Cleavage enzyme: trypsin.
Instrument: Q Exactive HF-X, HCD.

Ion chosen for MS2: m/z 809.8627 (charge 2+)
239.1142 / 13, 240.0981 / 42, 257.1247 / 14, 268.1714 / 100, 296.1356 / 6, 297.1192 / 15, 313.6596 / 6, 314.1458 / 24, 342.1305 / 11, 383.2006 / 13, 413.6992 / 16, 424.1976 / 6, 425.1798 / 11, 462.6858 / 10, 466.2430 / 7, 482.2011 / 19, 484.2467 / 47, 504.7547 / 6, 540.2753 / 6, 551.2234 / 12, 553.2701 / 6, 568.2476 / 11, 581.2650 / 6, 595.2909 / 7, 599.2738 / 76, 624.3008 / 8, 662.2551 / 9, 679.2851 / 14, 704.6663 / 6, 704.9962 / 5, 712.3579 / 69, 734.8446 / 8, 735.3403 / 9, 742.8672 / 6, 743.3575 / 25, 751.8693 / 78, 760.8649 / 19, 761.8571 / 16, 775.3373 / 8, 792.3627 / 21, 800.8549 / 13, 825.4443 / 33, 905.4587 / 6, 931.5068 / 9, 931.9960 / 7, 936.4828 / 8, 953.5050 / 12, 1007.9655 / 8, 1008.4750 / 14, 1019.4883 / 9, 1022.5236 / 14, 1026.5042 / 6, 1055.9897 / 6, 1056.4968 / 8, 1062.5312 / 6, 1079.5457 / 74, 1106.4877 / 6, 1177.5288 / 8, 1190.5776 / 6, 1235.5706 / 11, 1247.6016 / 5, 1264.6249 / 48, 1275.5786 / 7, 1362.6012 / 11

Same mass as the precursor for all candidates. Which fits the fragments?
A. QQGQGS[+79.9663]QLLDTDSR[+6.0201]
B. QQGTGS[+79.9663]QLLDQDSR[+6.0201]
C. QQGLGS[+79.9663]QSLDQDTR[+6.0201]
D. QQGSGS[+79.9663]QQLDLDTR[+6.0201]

Candidate A: QQGQGS[+79.9663]QLLDTDSR[+6.0201].

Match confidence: 0.99
Fragment matches:
268.1714 y2 +SR[+6.0201]
383.2006 y3 +D
484.2467 y4 +T
599.2738 y5 +D
712.3579 y6 +L
825.4443 y7 +L
953.5050 y8 +Q
1177.5288 y10 +GS[+79.9663]
1362.6012 y12 +GQ
257.1247 b2 +QQ
314.1458 b3 +G
581.2650 y5-H2O
936.4828 y8-NH3
1022.5236 y9-H3PO4
1079.5457 y10-H3PO4
540.2753 y10-H3PO4++
1264.6249 y12-H3PO4
239.1142 b2-H2O
240.0981 b2-NH3
296.1356 b3-H2O
297.1192 b3-NH3
424.1976 b4-H2O
425.1798 b4-NH3
482.2011 b5-NH3
568.2476 b6-H3PO4
800.8549 parent-H2O++